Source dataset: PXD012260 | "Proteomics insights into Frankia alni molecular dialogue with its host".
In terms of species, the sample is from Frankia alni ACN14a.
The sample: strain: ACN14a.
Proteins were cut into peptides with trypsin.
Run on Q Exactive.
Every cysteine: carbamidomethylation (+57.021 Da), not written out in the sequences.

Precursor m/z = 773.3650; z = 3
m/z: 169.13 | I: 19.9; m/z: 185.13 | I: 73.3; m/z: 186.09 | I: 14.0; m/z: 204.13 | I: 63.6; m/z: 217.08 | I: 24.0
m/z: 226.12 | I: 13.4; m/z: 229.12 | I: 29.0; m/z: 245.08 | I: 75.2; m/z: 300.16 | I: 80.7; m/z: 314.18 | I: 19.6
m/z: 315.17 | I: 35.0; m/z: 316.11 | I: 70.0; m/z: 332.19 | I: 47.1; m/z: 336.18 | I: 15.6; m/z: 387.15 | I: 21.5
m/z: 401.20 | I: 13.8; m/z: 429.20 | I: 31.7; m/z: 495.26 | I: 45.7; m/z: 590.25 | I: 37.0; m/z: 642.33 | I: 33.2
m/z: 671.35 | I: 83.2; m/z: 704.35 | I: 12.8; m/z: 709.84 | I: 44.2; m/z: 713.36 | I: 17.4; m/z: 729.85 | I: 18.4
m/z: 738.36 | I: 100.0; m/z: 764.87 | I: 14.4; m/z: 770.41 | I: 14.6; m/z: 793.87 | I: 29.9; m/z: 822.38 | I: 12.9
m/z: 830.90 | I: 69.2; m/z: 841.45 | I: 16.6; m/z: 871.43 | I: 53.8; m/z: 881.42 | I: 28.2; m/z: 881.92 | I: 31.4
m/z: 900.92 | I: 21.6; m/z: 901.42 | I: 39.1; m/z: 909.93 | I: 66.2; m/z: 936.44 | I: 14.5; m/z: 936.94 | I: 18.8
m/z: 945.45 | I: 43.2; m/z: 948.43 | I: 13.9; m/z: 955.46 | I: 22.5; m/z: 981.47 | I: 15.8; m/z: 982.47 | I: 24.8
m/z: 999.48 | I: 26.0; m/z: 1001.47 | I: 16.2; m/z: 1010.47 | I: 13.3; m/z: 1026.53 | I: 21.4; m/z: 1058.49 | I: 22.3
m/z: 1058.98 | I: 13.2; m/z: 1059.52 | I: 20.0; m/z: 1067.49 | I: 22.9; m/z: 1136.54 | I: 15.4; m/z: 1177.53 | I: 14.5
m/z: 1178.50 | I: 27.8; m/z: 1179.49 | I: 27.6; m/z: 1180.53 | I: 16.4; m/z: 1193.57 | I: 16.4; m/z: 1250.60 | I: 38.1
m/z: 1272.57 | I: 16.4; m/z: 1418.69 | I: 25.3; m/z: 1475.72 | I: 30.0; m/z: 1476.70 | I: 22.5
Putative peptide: ALDEAGTGQGPAGGHQGTAFYQGK (prob. 99%)
Theoretical neutral mass: 2317.0723 Da
Precursor error: +0.4 ppm
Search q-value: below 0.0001
Order not shown by the fragments: A1-L2, G8-Q9, P11-A12, G17-T18, G23-K24
Peak assignments:
m/z: 169.13 | I: 19.9 "unknown"; m/z: 185.13 | I: 73.3 "b2"; m/z: 186.09 | I: 14.0 "int(GQ)"; m/z: 204.13 | I: 63.6 "y2"; m/z: 217.08 | I: 24.0 "int(DE-CO)"
m/z: 226.12 | I: 13.4 "int(GPA)"; m/z: 229.12 | I: 29.0 "int(LD)"; m/z: 245.08 | I: 75.2 "int(DE)"; m/z: 300.16 | I: 80.7 "b3"; m/z: 314.18 | I: 19.6 "y3-H2O"
m/z: 315.17 | I: 35.0 "y3-NH3"; m/z: 316.11 | I: 70.0 "int(DEA)"; m/z: 332.19 | I: 47.1 "y3"; m/z: 336.18 | I: 15.6 "unknown"; m/z: 387.15 | I: 21.5 "unknown"
m/z: 401.20 | I: 13.8 "a4"; m/z: 429.20 | I: 31.7 "b4"; m/z: 495.26 | I: 45.7 "y4"; m/z: 590.25 | I: 37.0 "unknown"; m/z: 642.33 | I: 33.2 "y5"
m/z: 671.35 | I: 83.2 "unknown"; m/z: 704.35 | I: 12.8 "unknown"; m/z: 709.84 | I: 44.2 "y14++"; m/z: 713.36 | I: 17.4 "y6"; m/z: 729.85 | I: 18.4 "y15-NH3++"
m/z: 738.36 | I: 100.0 "y15++"; m/z: 764.87 | I: 14.4 "unknown"; m/z: 770.41 | I: 14.6 "unknown"; m/z: 793.87 | I: 29.9 "y16-NH3++"; m/z: 822.38 | I: 12.9 "y17-NH3++"
m/z: 830.90 | I: 69.2 "y17++"; m/z: 841.45 | I: 16.6 "unknown"; m/z: 871.43 | I: 53.8 "y8"; m/z: 881.42 | I: 28.2 "y18++"; m/z: 881.92 | I: 31.4 "unknown"
m/z: 900.92 | I: 21.6 "y19-H2O++"; m/z: 901.42 | I: 39.1 "y19-NH3++"; m/z: 909.93 | I: 66.2 "y19++"; m/z: 936.44 | I: 14.5 "y20-H2O++"; m/z: 936.94 | I: 18.8 "y20-NH3++"
m/z: 945.45 | I: 43.2 "y20++"; m/z: 948.43 | I: 13.9 "unknown"; m/z: 955.46 | I: 22.5 "unknown"; m/z: 981.47 | I: 15.8 "y9-H2O"; m/z: 982.47 | I: 24.8 "y9-NH3"
m/z: 999.48 | I: 26.0 "y9"; m/z: 1001.47 | I: 16.2 "unknown"; m/z: 1010.47 | I: 13.3 "unknown"; m/z: 1026.53 | I: 21.4 "unknown"; m/z: 1058.49 | I: 22.3 "y22-H2O++"
m/z: 1058.98 | I: 13.2 "y22-NH3++"; m/z: 1059.52 | I: 20.0 "unknown"; m/z: 1067.49 | I: 22.9 "y22++"; m/z: 1136.54 | I: 15.4 "y10"; m/z: 1177.53 | I: 14.5 "unknown"
m/z: 1178.50 | I: 27.8 "unknown"; m/z: 1179.49 | I: 27.6 "unknown"; m/z: 1180.53 | I: 16.4 "unknown"; m/z: 1193.57 | I: 16.4 "y11"; m/z: 1250.60 | I: 38.1 "y12"
m/z: 1272.57 | I: 16.4 "unknown"; m/z: 1418.69 | I: 25.3 "y14"; m/z: 1475.72 | I: 30.0 "y15"; m/z: 1476.70 | I: 22.5 "unknown"